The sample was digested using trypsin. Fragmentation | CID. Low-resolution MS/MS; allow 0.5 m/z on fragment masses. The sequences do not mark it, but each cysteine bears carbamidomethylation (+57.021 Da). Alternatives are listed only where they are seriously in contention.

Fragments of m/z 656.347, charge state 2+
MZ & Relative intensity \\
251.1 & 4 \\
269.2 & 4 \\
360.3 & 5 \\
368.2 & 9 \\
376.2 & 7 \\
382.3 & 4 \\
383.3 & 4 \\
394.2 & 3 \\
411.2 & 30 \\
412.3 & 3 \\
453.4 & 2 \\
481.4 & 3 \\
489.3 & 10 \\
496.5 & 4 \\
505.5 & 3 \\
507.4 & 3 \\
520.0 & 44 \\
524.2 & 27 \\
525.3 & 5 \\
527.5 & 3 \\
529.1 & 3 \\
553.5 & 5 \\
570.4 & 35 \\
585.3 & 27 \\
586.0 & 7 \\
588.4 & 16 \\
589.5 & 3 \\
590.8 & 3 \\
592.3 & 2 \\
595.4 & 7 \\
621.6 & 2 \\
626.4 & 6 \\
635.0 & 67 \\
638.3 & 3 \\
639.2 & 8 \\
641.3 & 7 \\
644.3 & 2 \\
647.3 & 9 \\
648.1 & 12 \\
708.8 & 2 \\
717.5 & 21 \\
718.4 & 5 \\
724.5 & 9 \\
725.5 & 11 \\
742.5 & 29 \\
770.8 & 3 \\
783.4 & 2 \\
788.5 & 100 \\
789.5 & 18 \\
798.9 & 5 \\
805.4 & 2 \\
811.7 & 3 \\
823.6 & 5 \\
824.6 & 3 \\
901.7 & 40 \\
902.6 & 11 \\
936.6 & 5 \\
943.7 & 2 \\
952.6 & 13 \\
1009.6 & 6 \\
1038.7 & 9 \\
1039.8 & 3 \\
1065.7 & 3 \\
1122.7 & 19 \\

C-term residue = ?
R, arginine.

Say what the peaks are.
376.2: y(3)+; 383.3: a(3)+; 411.2: b(3)+; 412.3: b(3)+ isotope; 489.3: y(4)+; 520.0: y(9)++; 524.2: b(4)+; 525.3: b(4)+ isotope; 585.3: y(10)++; 588.4: y(5)+; 589.5: y(5)+ isotope; 595.4: b(5)+; 647.3: precursor-H2O++; 717.5: y(6)+; 718.4: y(6)+ isotope; 724.5: b(6)+; 788.5: y(7)+; 789.5: y(7)+ isotope; 805.4: b(7)-H2O+; 823.6: b(7)+; 824.6: b(7)+ isotope; 901.7: y(8)+; 902.6: y(8)+ isotope; 936.6: b(8)+; 1038.7: y(9)+; 1039.8: y(9)+ isotope

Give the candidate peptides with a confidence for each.
(carb)-VMHIAEVLNSR (good, 85%); alternatively other (speculative, 15%)

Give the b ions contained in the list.
b3, b4, b5, b6, b7 and b8.